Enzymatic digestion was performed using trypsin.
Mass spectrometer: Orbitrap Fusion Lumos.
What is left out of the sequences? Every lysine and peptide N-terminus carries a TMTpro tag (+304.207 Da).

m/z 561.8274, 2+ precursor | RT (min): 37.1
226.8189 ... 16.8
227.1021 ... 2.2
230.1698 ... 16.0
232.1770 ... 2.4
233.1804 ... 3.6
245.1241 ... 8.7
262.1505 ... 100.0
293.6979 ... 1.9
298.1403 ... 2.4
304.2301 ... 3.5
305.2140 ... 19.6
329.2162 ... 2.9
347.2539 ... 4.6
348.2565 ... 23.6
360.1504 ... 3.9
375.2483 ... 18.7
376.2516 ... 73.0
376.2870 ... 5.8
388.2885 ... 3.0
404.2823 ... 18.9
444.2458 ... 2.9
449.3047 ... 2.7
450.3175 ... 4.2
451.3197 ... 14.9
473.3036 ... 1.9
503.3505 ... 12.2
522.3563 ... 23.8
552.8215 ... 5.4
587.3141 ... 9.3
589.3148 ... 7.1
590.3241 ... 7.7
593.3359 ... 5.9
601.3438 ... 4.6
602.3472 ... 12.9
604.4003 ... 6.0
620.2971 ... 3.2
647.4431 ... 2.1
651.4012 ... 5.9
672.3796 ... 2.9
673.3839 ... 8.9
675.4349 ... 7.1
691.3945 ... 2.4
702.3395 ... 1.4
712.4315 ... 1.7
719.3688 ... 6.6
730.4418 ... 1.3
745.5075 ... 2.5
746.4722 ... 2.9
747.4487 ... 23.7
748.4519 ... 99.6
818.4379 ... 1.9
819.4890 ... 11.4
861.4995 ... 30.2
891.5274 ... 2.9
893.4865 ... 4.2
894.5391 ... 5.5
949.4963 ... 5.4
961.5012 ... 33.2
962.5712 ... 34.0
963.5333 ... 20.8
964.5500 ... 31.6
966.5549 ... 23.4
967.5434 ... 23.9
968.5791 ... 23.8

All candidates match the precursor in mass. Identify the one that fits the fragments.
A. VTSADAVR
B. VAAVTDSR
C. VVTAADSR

Option: C; peptide: VVTAADSR. Matched ions (b and y): 2 for A, 5 for B and 9 for C.

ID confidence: very strong
Matched peaks:
- y2-NH3, 245.1241
- y2, 262.1505
- intact tag, 305.2140
- y3-NH3, 360.1504
- a1, 376.2870
- b1, 404.2823
- b2, 503.3505
- prec-H2O++, 552.8215
- b3, 604.4003
- y6, 620.2971
- a4, 647.4431
- b4, 675.4349
- y7-NH3, 702.3395
- y7, 719.3688
- b5, 746.4722
- b6, 861.4995